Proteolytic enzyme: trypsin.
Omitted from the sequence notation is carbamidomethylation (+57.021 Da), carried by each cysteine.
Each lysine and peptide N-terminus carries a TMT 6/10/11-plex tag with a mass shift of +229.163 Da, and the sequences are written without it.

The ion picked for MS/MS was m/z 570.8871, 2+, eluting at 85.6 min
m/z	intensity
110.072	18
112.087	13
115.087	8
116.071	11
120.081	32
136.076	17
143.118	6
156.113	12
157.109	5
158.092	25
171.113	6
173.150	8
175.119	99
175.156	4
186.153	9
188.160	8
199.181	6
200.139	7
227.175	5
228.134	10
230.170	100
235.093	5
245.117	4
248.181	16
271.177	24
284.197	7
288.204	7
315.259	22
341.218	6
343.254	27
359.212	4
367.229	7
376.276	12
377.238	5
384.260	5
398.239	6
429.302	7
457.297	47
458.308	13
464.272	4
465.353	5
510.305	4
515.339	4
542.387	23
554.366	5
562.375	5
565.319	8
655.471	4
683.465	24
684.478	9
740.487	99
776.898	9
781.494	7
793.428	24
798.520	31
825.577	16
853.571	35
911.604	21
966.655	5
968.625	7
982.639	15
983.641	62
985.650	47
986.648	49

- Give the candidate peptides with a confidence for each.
  LNLLGLLR - 0.99

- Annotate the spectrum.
    112.087 R-NH3 immonium
  143.118 LG-CO internal
  157.109 y1-H2O+
  158.092 y1-NH3+
  171.113 LG internal
  175.119 y1+
  199.181 LL-CO internal
  200.139 NL-CO internal
  227.175 LL internal
  228.134 NL internal
  230.170 intact tag
  271.177 y2-NH3+
  284.197 LLG internal
  288.204 y2+
  315.259 a1+
  341.218 NLL internal
  343.254 b1+
  384.260 y3-NH3+
  398.239 NLLG internal
  429.302 a2+
  457.297 b2+
  458.308 y4+
  542.387 a3+
  554.366 y5-NH3+
  562.375 precursor-NH3++
  655.471 a4+
  683.465 b4+
  684.478 y6+
  740.487 b5+
  781.494 y7-NH3+
  798.520 y7+
  825.577 a6+
  853.571 b6+
  966.655 b7+